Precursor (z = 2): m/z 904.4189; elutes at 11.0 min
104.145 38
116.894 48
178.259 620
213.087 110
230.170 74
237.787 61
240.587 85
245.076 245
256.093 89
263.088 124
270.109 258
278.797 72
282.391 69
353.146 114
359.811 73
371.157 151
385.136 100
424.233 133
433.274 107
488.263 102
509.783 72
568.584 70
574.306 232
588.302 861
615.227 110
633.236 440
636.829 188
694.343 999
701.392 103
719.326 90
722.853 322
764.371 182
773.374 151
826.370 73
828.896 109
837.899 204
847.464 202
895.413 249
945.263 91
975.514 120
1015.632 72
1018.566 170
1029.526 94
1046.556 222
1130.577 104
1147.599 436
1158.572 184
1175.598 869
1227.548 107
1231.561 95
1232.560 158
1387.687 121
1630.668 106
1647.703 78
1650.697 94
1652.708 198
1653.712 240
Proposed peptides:
1) (tmtpro)-QREEQAEPDGTED - 0.99
Modifications: a TMTpro tag on the N-terminus
Formula: C66[13C]7H115N19[15N]2O32
Intensity explained: 67%
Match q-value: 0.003
Species: Mus musculus
Peptide ends: one end was not made by the enzyme
Annotation: y2+ at 263.088 | y6+ at 633.236 | b1+ at 433.274 | b4+ at 847.464 | b5+ at 975.514 | b6+ at 1046.556 | b7+ at 1175.598 | b7++ at 588.302 | b8++ at 636.829 | b9+ at 1387.687 | b9++ at 694.343 | b10++ at 722.853 | b11++ at 773.374 | b12++ at 837.899 | y2-H2O+ at 245.076 | y6-H2O+ at 615.227 | b3-NH3+ at 701.392 | b6-NH3+ at 1029.526 | b7-NH3+ at 1158.572 | b11-H2O++ at 764.371 | b12-H2O++ at 828.896 | a6+ at 1018.566 | a7+ at 1147.599 | parent-H2O++ at 895.413 | int PD at 213.087 | int PDG at 270.109 | int PDGT at 371.157

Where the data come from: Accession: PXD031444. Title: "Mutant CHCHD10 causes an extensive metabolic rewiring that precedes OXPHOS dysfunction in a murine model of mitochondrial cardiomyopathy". Taxonomy: Mus musculus. Recorded for this sample: material: heart. The protein sample was treated with trypsin for digestion. How were the spectra acquired? On Orbitrap Fusion Lumos, using HCD.